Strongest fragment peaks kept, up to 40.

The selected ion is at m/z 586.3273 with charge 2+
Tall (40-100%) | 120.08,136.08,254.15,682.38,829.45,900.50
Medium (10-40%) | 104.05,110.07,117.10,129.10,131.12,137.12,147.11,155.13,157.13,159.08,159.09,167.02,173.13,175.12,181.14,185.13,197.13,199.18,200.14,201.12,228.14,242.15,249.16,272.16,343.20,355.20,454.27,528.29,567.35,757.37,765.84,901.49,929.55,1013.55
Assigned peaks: imm F at 120.08, y_7 at 829.45, y_8 at 900.50, y_6 at 682.38, b_3-H2O at 254.15, y_1 at 181.14, y_5 at 567.35, b_3 at 272.16, y_3 at 355.20, internal SL at 201.12, y_4 at 454.27, b_2 at 159.08, b_4 at 343.20, y_9 at 1013.55, internal LA at 185.13, internal LA-CO at 157.13, internal SL-CO at 173.13
First choice: ASLAFDLVSSR[Label:13C(6)]
Match probability: 99%
Alternative assignments: none
Molecular formula: C45[13C]6H84N14O17 | Mass error: +5.1 ppm | Intensity explained: 55% | Observed mass: 1170.640 Da

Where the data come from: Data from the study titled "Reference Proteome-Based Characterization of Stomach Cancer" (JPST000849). Taxonomy: Homo sapiens. Conditions of this sample: strain: SNU-16; material: cells; health: stomach cancer; fraction: fraction 6. The protease used was trypsin. Fragment spectra were generated by HCD and measured on Q Exactive.